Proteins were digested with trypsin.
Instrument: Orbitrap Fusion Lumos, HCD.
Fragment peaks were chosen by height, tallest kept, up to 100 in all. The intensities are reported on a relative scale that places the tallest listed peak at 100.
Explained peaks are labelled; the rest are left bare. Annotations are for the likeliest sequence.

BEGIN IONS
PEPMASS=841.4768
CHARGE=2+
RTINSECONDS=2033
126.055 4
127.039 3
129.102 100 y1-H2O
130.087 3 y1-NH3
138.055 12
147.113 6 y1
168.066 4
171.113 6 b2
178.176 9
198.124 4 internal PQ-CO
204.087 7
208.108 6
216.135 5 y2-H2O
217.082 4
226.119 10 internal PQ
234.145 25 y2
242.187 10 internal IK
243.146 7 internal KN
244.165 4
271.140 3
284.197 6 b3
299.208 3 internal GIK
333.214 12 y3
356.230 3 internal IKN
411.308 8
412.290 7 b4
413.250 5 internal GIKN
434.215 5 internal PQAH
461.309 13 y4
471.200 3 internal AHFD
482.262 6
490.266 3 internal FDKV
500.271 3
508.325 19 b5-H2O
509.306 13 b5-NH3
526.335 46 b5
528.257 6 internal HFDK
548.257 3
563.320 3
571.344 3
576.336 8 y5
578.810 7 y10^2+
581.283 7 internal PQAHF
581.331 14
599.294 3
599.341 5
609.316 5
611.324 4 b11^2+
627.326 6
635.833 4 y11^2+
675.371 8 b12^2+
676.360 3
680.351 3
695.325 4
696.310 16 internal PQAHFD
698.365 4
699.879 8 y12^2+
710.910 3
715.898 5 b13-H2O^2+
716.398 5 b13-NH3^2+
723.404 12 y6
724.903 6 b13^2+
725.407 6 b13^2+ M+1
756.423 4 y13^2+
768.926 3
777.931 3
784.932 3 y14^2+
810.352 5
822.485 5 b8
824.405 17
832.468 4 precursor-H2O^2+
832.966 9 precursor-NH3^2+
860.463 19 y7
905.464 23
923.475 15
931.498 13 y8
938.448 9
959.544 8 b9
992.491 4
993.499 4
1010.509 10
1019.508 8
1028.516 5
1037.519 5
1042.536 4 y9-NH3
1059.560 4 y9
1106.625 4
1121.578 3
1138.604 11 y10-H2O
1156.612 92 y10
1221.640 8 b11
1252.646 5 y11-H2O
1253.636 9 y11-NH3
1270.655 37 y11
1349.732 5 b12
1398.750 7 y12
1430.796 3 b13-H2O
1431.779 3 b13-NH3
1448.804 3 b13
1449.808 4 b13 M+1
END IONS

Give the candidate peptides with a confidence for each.
#1 LGIKNPQAHFDKVSK (prob. 99%)

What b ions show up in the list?
b2, b3, b4, b5, b8, b9, b11, b12 and b13.